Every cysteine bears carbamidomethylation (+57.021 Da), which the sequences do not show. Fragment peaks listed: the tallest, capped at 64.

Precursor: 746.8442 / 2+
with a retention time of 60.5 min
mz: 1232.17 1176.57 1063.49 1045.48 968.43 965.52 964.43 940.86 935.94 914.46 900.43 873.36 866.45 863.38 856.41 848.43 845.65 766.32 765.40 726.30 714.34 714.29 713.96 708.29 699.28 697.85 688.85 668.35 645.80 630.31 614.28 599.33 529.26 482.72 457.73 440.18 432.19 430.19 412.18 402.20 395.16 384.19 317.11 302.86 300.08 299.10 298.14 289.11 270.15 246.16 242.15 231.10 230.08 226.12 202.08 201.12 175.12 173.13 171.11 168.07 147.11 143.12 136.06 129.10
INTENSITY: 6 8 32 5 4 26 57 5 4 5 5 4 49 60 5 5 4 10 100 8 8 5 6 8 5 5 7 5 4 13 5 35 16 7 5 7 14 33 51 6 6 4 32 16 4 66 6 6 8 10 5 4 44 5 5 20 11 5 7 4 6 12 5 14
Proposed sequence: NDSLVTPS(+79.97)PQQAR - 99%
Modified residues: phosphorylation on S8; Formula: C58H98N19O25P; Intensity explained: 77%; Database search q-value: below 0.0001; Source protein: Isoform 2 of Mitochondrial fission factor (MFF, Q9GZY8-2); Species: Homo sapiens
Explained peaks: 765.40 -> y7-H3PO4; 299.10 -> b3-H2O; 863.38 -> y7; 964.43 -> y8; 412.18 -> b4-H2O; 866.45 -> y8-H3PO4; 230.08 -> b2; 599.33 -> y5; 430.19 -> b4; 1063.49 -> y9; 317.11 -> b3; 965.52 -> y9-H3PO4; 201.12 -> int(SL); 529.26 -> b5; 432.19 -> y7(2+); 630.31 -> b6; 175.12 -> y1; 246.16 -> y2; 766.32 -> y6; 1176.57 -> y10; 482.72 -> y8(2+); 402.20 -> a4; 289.11 -> a3; 1045.48 -> y9-H2O; 668.35 -> y6-H3PO4; 226.12 -> int(PQ); 173.13 -> int(SL-CO); 202.08 -> a2; 697.85 -> parent-H3PO4(2+); 300.08 -> b3-NH3

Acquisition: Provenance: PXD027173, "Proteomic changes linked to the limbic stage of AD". The sample was sourced from Homo sapiens. Recorded for this sample: material: brain tissue, entorhinal cortex; clinical group: Alzheimer's disease (Braak stage III-IV); extract: Fe(III)-IMAC phosphopeptide enrichment. The protein sample was treated with trypsin for digestion. Acquisition: HCD on Q Exactive HF.